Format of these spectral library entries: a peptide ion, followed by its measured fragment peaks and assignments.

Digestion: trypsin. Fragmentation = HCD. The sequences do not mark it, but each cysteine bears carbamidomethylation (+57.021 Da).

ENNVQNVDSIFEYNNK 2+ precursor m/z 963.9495
136.076/2592 "immonium Y"
138.055/1746
141.102/903
147.113/2817 "y1"
159.092/1423
168.066/1513
169.097/1547
175.120/1354
184.073/6410
185.131/897
186.125/1343 "internal NV-CO"
199.073/1171
211.108/1431
214.118/1201 "internal NV"
226.083/6700 "b2-H2O"
227.067/1281 "b2-NH3"
228.134/3132 "internal VQ"
229.094/2408 "internal NN"
238.119/1326
243.109/2158 "internal QN"
244.093/6943 "b2"
244.130/1225 "y2-NH3"
261.157/2650 "y2"
270.144/1457
278.117/1749
295.104/1677
308.819/1264
312.131/1409
316.151/2590 "internal DSI"
340.126/9735 "b3-H2O"
341.110/1799 "b3-NH3"
342.177/1613 "internal NVQ"
351.133/3459
357.182/1367
358.136/8919 "b3"
358.174/2601 "y3-NH3"
369.143/6175
375.200/6329 "y3"
377.146/1736
394.177/1752
395.156/1880
411.199/5154
412.196/2312
429.213/2066 "a4"
439.193/5539 "b4-H2O"
440.188/1367
441.191/1556
454.496/1425
457.206/3416 "b4"
538.262/9999 "y4"
556.220/1626
563.272/1792
568.248/1410
573.685/1560
654.277/1901
667.305/5209 "y5"
682.281/1496 "b6-NH3"
718.337/1749
727.342/1281 "y12-NH3²⁺"
763.357/1455
781.347/2257 "b7-NH3"
797.343/2092 "y6-NH3"
814.371/9463 "y6"
1014.489/3547 "y8"
1090.400/1717
1129.522/8559 "y9"
1228.601/2843 "y10"
1281.737/2593
1295.625/2112
1342.633/4955 "y11"
1413.784/3020
1417.794/2270
1453.667/4122 "y12-NH3"
1454.653/5367
1470.688/3883 "y12"
1472.717/2112
Estimated confidence: firm, 99%

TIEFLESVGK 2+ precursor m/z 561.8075
84.045/515 "immonium E-H2O"
84.081/400 "immonium K-NH3"
86.097/3652 "immonium L/I"
87.056/220
88.040/136
101.072/1114
102.056/338 "immonium E"
104.054/288
110.072/518
116.071/106
120.081/1183 "immonium F"
129.103/516 "y1-H2O"
130.087/256 "y1-NH3"
133.043/200
136.076/514
141.103/102
142.123/417
143.118/382
147.113/369 "y1"
158.092/109
159.092/181
162.022/110
169.134/225
173.128/125
175.120/488
179.048/179
186.123/200 "y2-H2O"
187.110/278 "y2-NH3"
187.144/9999 "a2"
197.128/148 "b2-H2O"
199.180/104
201.124/125
204.135/1002 "y2"
212.103/111
215.139/1817 "b2"
217.082/124 "internal ES"
217.137/279
231.113/160
233.165/222 "internal FL-CO"
243.134/528 "internal IE"
245.132/118
249.123/355 "internal EF-CO"
261.160/196 "internal FL"
277.118/428 "internal EF"
298.140/197
303.176/155
303.205/509 "y3"
312.153/177
326.172/137 "b3-H2O"
329.662/273
344.181/335 "b3"
372.189/274
390.240/775 "y4"
432.220/135
445.208/113
456.292/150
459.225/192
477.236/111 "internal FLES"
501.267/123 "y5-H2O"
519.281/587 "y5"
558.292/150
579.928/311
588.266/254
632.360/553 "y6"
651.322/106
658.316/767
764.400/115
779.431/923 "y7"
877.486/112
890.460/333 "y8-H2O"
908.473/1667 "y8"
Estimated confidence: firm, 99%

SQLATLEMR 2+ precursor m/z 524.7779
74.061/318 "immonium T"
84.045/592 "immonium E-H2O"
84.081/837
86.097/9999 "immonium L/I"
87.056/613
88.040/398
101.072/655 "immonium Q"
102.055/400 "immonium E"
104.053/904 "immonium M"
105.066/1053
110.072/2480
112.087/176 "immonium R-NH3"
120.081/1357
127.087/261
129.066/315
129.102/821
130.086/554
131.118/169
136.076/990
143.082/221
143.118/678
145.061/181
147.113/908
155.082/708
155.093/198
157.134/149
158.093/231 "y1-NH3"
159.092/274
166.061/321
169.134/189
171.076/180
171.113/275
173.129/767
175.119/1091 "y1"
177.103/241
181.061/369
183.113/162
185.165/261
187.144/161
188.102/239 "a2"
197.129/188
198.088/138 "b2-H2O"
199.072/233 "b2-NH3"
199.181/676
201.124/590
205.098/407
214.155/198
215.139/153
216.098/1542 "b2"
217.136/186
223.155/186
227.175/149
229.117/222
235.144/262
242.150/735
249.098/255
249.124/190
251.150/355
258.145/138
261.157/209
266.125/235
268.165/159
274.104/145
276.132/266
279.134/184
284.124/215
288.203/168
294.181/230
306.160/384 "y2"
329.181/315 "b3"
343.170/141
360.199/139
423.226/313
473.235/170
473.295/234
478.276/250
503.292/175
505.252/142
508.289/182
548.282/165 "y4"
574.331/480
608.306/452
649.335/437 "y5"
675.376/1188
719.340/319
720.370/798 "y6"
736.366/381
765.426/407
772.374/213
774.411/147
787.412/151
788.409/189
806.421/928
822.337/582
833.454/800 "y7"
849.445/300
894.475/307
934.471/139
936.478/314
951.487/754
Estimated confidence: firm, 99%

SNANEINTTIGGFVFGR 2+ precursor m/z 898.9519
129.102/544
130.086/456
136.076/2152
138.055/430
147.113/962
158.093/635 "y1-NH3"
159.091/823
169.061/440
171.113/438 "internal IG"
173.129/1631
175.120/1514 "y1"
183.113/379
183.150/369
184.073/328 "b2-H2O"
185.057/424 "b2-NH3"
185.093/352 "internal TT-H2O"
186.088/964 "internal NA"
197.129/370 "internal TI-H2O"
198.087/411 "internal NT-H2O"
201.124/995
202.082/3488 "b2"
203.103/735 "internal TT"
215.139/846 "internal TI"
216.098/604 "internal NT"
226.083/829 "internal NE-H2O"
230.096/710
232.140/1570 "y2"
243.135/445 "internal EI"
244.093/2187 "internal NE"
256.092/437 "b3-NH3"
258.090/872
258.145/450
262.118/359 "internal GGF"
273.119/1721 "b3"
276.156/467
298.102/520
300.126/345
315.132/1631 "internal ANE"
318.128/436
325.115/737
357.177/839 "internal NEI"
361.185/1056 "internal GGFV"
362.183/733 "y3-NH3"
370.135/956 "b4-NH3"
379.209/2710 "y3"
383.194/460
387.162/981 "b4"
440.146/346
471.181/531
478.278/1565 "y4"
481.171/519
482.155/677
488.211/497 "a5"
496.211/315
498.195/837 "b5-H2O"
499.180/2204 "b5-NH3"
516.206/3935 "b5"
536.234/1077
567.243/915
572.261/343
584.269/916
594.253/501
595.233/643
611.268/356
612.261/735 "b6-NH3"
625.343/476 "y5"
629.291/840 "b6"
647.272/459
665.281/782
682.366/2272 "y6"
726.312/439 "b7-NH3"
739.388/8466 "y7"
752.384/415
778.365/744
821.444/972
852.474/3952 "y8"
870.379/372
896.467/904
908.387/400
925.410/630
941.427/572
953.524/3899 "y9"
1048.576/513
1054.571/4074 "y10"
1056.531/409
1110.521/523
1150.597/961 "y11-H2O"
1151.593/2237 "y11-NH3"
1168.614/9999 "y11"
1237.669/487
1264.672/1113 "y12-NH3"
1281.700/4743 "y12"
1291.685/566
1299.526/514
1348.715/525
1400.584/754
1410.747/1656 "y13"
1524.761/889
1525.773/964
1762.025/439
Estimated confidence: firm, 99%

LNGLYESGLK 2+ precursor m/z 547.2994
84.045/217 "immonium E-H2O"
84.081/519 "immonium K-NH3"
86.097/9999 "immonium L/I"
87.056/282 "immonium N"
87.095/105
88.040/140
101.072/348
102.056/172 "immonium E"
110.072/161
114.092/105
120.081/638
129.102/702 "y1-H2O"
130.086/402 "y1-NH3"
131.118/483
133.043/710
136.076/1484 "immonium Y"
141.103/209
143.118/251 "internal GL-CO"
144.077/119 "internal NG-CO"
147.113/929 "y1"
157.134/828
159.113/1095
169.097/115
171.114/106 "internal GL"
172.072/298 "internal NG"
175.119/408
183.113/878
185.129/470
185.165/387
187.109/265
187.144/2269
194.081/118
200.140/398 "a2"
207.113/227
211.108/712 "b2-NH3"
213.161/102
215.140/351
222.123/112
226.119/102
228.134/930 "b2"
233.128/237
235.108/311
240.134/269
244.166/492
250.118/148
258.146/107 "y5-H2O²⁺"
260.197/386 "y2"
261.123/136
263.104/111
267.146/265
268.130/138 "b3-NH3"
274.103/132 "internal ESG"
285.156/1044 "b3"
293.112/269 "internal YE"
299.138/102
317.219/420 "y3"
328.115/166
334.177/132 "internal GLY"
335.208/145
345.226/137
353.219/1319
387.189/119 "internal ESGL"
391.235/190
404.250/1304 "y4"
431.189/110
440.226/272
475.179/110
488.144/174
506.261/147
515.283/193 "y5-H2O"
522.258/142
533.293/808 "y5"
618.321/224
621.332/215
635.218/155
660.327/115
696.357/2289 "y6"
718.338/451
720.342/168
736.360/177
782.387/247
809.439/221 "y7"
833.413/104
860.506/105
866.462/1374 "y8"
878.362/272
879.445/422
880.436/141
905.462/175
908.413/651
909.404/337
910.421/139
945.464/216
946.452/129
963.473/283 "y9-NH3"
979.458/301
980.499/606 "y9"
Estimated confidence: firm, 99%